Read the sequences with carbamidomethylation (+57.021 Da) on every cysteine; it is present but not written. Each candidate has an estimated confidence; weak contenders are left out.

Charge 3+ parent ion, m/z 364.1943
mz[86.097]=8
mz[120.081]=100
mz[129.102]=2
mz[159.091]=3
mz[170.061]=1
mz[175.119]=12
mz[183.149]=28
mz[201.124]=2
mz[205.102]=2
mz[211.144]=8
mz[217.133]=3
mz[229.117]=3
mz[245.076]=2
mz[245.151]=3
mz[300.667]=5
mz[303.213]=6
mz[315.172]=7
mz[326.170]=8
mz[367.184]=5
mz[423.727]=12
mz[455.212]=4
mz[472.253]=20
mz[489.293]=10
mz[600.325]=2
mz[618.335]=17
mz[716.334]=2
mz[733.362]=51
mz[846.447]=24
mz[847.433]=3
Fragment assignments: 86.097 [imm. L/I]; 120.081 [imm. F]; 159.091 [imm. W]; 175.119 [y1]; 183.149 [int PL-28]; 201.124 [int LD-28]; 211.144 [int PL]; 217.133 [a2]; 229.117 [int LD]; 245.076 [int DE]; 245.151 [y3^2]; 300.667 [y4-18^2]; 303.213 [y2]; 315.172 [y7^3]; 326.170 [int PLD]; 367.184 [y5^2]; 423.727 [y6^2]; 455.212 [int PLDE]; 472.253 [y7^2]; 489.293 [y3]; 600.325 [y4-18]; 618.335 [y4]; 716.334 [y5-17]; 733.362 [y5]; 846.447 [y6]
Peptide matches:
- FPLDEWKR (prob. 99%)
Calculated monoisotopic mass: 1089.5607 Da
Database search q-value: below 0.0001
Protein: Uncharacterized protein (SMACR_02671, A0A8S9A356)
Protein positions: 255-262
Protein's organism: Sordaria macrospora
Neutral mass: 1089.561 Da

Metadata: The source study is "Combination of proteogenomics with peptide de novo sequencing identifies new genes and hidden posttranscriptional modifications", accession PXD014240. The sample was obtained from Sordaria macrospora. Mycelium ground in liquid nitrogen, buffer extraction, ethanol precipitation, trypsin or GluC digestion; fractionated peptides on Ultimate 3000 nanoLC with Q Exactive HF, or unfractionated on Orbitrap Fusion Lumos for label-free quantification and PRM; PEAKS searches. Experimental condition: strain: R19027 (wild type); genotype: wild type; genome: PRJNA391581; material: mycelium; time: 7 days; medium: BMM liquid medium; method: trypsin digestion, pH 8. The protein sample was treated with trypsin for digestion.